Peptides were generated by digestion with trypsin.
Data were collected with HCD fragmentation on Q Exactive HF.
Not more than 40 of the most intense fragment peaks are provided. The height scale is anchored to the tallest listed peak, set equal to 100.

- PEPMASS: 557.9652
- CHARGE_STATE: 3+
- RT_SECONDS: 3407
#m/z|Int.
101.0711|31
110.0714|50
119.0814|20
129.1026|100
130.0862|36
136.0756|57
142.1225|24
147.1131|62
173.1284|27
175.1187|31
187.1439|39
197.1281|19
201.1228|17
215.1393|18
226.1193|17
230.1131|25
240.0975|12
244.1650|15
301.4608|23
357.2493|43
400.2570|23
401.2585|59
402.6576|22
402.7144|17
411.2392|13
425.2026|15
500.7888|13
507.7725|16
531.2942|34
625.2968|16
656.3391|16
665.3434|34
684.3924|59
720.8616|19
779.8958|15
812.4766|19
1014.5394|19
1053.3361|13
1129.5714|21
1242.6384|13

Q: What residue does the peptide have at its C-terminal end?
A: K (lysine).

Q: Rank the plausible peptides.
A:
1. LTQSLDSDKPTEPIK (near certain, 99%)

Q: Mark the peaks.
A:
- 101.0711: Imm-Q
- 129.1026: y1-H2O
- 130.0862: y1-NH3
- 147.1131: y1
- 187.1439: a2
- 197.1281: b2-H2O
- 215.1393: b2
- 357.2493: y3
- 425.2026: internal PTEP
- 507.7725: y9++
- 656.3391: y12-H2O++
- 665.3434: y12++
- 684.3924: y6
- 720.8616: y13-NH3++
- 779.8958: y14++
- 812.4766: y7
- 1014.5394: y9
- 1129.5714: y10
- 1242.6384: y11

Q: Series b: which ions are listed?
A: b2.

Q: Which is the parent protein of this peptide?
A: Ras association (RalGDS/AF-6) and pleckstrin homology domains 1 (A0A8D1RL14), residues 53 to 67 (shared; other genes: 34).